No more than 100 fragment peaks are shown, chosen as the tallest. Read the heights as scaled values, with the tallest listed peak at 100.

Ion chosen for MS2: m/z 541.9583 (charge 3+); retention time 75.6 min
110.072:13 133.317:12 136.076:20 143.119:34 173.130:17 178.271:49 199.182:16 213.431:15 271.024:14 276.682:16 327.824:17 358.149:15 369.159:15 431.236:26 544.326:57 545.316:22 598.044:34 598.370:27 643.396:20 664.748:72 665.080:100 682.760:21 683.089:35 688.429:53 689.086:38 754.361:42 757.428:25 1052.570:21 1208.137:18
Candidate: DRATFYLNVLQQR (confidence 90%)
Elemental formula: C72H114N22O21
Intensity explained: 19%
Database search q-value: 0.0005
Taxon: Homo sapiens
Precursor neutral mass: 1622.853 Da
Fragment matches:
- imm(Y), 136.076
- y3, 431.236
- y4, 544.326
- y5, 643.396
- b6, 754.361

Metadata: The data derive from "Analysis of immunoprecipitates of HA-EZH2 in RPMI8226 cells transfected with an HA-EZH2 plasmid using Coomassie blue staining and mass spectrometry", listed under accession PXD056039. Sample organism: Homo sapiens. The sample: strain: RPMI8226; material: myeloma cell line immunoprecipitate; genotype: transfected with HA-EZH2 plasmid; treatment: anti-HA immunoprecipitation (bait HA-EZH2); extract: anti-HA immunoprecipitate, SDS-PAGE gel band, trypsin digest. Proteins were digested with trypsin. Spectra were recorded on LTQ Orbitrap using HCD fragmentation.